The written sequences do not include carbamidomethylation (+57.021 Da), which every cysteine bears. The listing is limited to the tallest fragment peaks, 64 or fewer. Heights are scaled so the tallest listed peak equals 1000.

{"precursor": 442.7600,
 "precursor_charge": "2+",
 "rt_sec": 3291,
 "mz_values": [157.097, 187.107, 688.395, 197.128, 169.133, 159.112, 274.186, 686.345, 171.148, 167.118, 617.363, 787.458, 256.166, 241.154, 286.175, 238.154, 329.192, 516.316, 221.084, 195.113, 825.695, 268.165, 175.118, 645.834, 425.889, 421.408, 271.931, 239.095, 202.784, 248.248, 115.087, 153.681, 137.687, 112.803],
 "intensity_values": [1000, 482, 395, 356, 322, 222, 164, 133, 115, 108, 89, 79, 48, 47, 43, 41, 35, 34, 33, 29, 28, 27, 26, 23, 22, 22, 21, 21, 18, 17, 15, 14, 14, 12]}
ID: PVATLEVR
Assignment confidence: good
Other contenders: -
Formula: C39H69N11O12
Monoisotopic mass: 883.5127 Da
Error: -8.2 ppm
Share of listed intensity explained: 38%
Source protein: tRNA (adenine(37)-N6)-methyltransferase (TRMO, Q9BU70)
Location: 333-340
Species: Homo sapiens
Neutral mass: 883.505 Da
Residues the ladder does not order: L5-E6
Interpreted peaks: y6 at 688.395 | b2 at 197.128 | a2 at 169.133 | y2 at 274.186 | y5 at 617.363 | y7 at 787.458 | internal ATL at 286.175 | y4 at 516.316 | b3 at 268.165 | y1 at 175.118

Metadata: Material from Homo sapiens was analysed. The technique used to fragment the peptides was HCD.